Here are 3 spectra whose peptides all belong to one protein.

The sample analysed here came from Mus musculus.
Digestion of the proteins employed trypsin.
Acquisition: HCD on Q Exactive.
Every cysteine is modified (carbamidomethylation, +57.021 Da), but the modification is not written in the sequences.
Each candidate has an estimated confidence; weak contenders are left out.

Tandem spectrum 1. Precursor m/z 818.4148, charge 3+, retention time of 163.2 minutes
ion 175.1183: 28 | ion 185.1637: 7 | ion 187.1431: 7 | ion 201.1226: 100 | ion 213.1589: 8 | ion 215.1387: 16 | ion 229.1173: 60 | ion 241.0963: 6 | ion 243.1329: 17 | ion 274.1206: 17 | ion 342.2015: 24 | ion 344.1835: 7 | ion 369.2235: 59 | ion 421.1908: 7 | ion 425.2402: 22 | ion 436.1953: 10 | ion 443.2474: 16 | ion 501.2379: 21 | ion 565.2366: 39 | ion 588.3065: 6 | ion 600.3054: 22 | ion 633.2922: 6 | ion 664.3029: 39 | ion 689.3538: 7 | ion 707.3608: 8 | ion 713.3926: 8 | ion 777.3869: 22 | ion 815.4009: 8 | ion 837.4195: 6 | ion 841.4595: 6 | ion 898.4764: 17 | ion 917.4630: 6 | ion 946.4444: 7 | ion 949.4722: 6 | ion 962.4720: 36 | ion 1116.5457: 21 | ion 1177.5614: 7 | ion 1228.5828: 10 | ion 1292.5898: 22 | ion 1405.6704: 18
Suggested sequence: DILTYTELVLDSQGQLVEM[Oxidation]NR
Match probability: 0.99
Peaks accounted for: {"y1": 175.1183, "y3": 436.1953, "y4": 565.2366, "y5": 664.3029, "y6": 777.3869, "y8": 962.4720, "y10": 1177.5614, "y11": 1292.5898, "y12": 1405.6704, "b2": 229.1173, "b3": 342.2015, "b4": 443.2474, "b6": 707.3608, "b8": 949.4722, "y4-CH4SO": 501.2379, "y4-H2O²⁺": 274.1206, "y5-CH4SO": 600.3054, "y6-CH4SO": 713.3926, "y8-CH4SO": 898.4764, "y11-CH4SO": 1228.5828, "b4-H2O": 425.2402, "b5-H2O": 588.3065, "b6-H2O": 689.3538, "a2": 201.1226, "LV-CO internal": 185.1637, "LT-CO internal": 187.1431, "LV internal": 213.1589, "LT internal": 215.1387, "EL internal": 243.1329}

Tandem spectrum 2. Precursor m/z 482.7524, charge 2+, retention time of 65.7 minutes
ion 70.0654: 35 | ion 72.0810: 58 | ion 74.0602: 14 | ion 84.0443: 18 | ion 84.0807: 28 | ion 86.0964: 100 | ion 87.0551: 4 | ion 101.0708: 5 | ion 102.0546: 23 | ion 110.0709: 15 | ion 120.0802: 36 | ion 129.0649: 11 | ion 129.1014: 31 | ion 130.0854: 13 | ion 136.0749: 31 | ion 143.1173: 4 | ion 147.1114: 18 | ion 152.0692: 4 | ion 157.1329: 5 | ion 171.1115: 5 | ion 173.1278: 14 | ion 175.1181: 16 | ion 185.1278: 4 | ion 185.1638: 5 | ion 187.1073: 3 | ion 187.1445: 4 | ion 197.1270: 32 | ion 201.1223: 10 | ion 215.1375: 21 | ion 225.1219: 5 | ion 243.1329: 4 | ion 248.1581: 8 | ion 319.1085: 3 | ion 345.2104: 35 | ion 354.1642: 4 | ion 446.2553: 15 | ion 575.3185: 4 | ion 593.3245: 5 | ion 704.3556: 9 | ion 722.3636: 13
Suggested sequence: EIEFTPTK
Match probability: 0.99
Peaks accounted for: {"y1": 147.1114, "y2": 248.1581, "y3": 345.2104, "y4": 446.2553, "y5": 593.3245, "y6": 722.3636, "b2": 243.1329, "y1-H2O": 129.1014, "y1-NH3": 130.0854, "y5-H2O": 575.3185, "y6-H2O": 704.3556, "b2-H2O": 225.1219, "b3-H2O": 354.1642, "a1": 102.0546, "a2": 215.1375, "P immonium": 70.0654, "T immonium": 74.0602, "E-H2O immonium": 84.0443, "K-NH3 immonium": 84.0807, "L/I immonium": 86.0964, "F immonium": 120.0802}

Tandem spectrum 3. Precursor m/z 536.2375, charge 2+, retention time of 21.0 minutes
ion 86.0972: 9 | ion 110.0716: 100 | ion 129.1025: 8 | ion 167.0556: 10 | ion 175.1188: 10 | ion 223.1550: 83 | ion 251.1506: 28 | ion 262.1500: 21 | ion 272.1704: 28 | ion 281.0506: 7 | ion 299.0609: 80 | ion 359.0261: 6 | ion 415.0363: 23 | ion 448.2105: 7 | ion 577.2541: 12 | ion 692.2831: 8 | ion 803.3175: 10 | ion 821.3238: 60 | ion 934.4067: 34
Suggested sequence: HIEDEGESR
Match probability: 0.99
Peaks accounted for: {"y1": 175.1188, "y2": 262.1500, "y4": 448.2105, "y5": 577.2541, "y6": 692.2831, "y7": 821.3238, "y8": 934.4067, "b2": 251.1506, "y7-H2O": 803.3175, "a2": 223.1550, "L/I immonium": 86.0972, "H immonium": 110.0716}

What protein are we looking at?
Acetyl-CoA carboxylase 2 (Acacb, E9Q4Z2).